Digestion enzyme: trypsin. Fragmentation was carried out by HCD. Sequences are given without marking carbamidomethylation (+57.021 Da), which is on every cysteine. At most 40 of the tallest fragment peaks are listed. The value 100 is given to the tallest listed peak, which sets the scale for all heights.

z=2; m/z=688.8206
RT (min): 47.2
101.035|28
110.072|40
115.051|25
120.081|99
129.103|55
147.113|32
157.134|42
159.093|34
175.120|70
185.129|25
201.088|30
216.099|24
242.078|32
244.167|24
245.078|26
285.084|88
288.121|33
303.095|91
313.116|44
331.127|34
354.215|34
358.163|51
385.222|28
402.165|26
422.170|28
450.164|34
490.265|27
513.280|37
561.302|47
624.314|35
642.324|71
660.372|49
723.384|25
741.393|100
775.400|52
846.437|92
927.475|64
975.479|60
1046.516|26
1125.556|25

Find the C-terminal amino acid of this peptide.
That is lysine (K).

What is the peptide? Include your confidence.
[Carbamyl]-GSDFWVEAGHTK (near certain, 99%)

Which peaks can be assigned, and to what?
147.113 → y1
385.222 → y3
513.280 → y5
642.324 → y6
741.393 → y7
927.475 → y8
101.035 → b1
303.095 → b3
450.164 → b4
129.103 → y1-H2O
624.314 → y6-H2O
723.384 → y7-H2O
285.084 → b3-H2O
422.170 → a4
201.088 → int(EA)
110.072 → imm(H)
120.081 → imm(F)
159.093 → imm(W)